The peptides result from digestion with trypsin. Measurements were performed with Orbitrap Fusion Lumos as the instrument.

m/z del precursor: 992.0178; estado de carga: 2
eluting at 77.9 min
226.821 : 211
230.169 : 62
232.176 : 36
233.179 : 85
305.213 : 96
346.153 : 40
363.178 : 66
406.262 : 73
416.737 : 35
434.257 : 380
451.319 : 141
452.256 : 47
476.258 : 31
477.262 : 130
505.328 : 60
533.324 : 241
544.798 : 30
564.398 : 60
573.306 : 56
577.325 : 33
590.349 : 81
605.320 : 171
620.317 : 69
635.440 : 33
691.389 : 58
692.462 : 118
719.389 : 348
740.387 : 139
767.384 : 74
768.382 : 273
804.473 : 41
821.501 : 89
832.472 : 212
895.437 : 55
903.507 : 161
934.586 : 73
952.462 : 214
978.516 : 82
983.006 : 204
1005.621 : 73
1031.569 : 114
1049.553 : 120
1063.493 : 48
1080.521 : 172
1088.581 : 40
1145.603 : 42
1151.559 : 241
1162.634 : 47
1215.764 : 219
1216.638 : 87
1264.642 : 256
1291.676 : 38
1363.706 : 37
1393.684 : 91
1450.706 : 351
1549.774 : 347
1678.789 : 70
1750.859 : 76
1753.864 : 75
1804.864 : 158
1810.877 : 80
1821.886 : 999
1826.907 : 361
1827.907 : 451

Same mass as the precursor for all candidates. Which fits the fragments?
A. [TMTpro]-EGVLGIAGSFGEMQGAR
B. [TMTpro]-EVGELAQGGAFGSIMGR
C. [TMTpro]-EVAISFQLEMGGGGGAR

Answer: B
A count of matched b and y ions gives 4 for A, 23 for B and 5 for C.

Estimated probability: 0.99
Matched peaks:
m/z 305.213: intact tag
m/z 346.153: y3-NH3
m/z 363.178: y3
m/z 406.262: a1
m/z 434.257: b1
m/z 476.258: y4
m/z 505.328: a2
m/z 533.324: b2
m/z 590.349: b3
m/z 620.317: y6
m/z 691.389: a4
m/z 719.389: b4
m/z 767.384: y7
m/z 804.473: a5
m/z 832.472: b5
m/z 895.437: y9
m/z 903.507: b6
m/z 952.462: y10
m/z 983.006: prec-H2O²⁺
m/z 1031.569: b7
m/z 1063.493: y11-NH3
m/z 1080.521: y11
m/z 1088.581: b8
m/z 1145.603: b9
m/z 1151.559: y12
m/z 1216.638: b10
m/z 1264.642: y13
m/z 1363.706: b11
m/z 1393.684: y14
m/z 1450.706: y15
m/z 1549.774: y16
Likely interfering peptide: [TMTpro]-GDQYPIALEGALK[TMTpro] (2+), giving y1 451.319, b2 477.262, y2 564.398, b3 605.320, y3 635.440, y4 692.462, b4 768.382, y5 821.501, y6 934.586, b6 978.516, y7 1005.621, b7 1049.553, b8 1162.634, y9 1215.764, b9 1291.676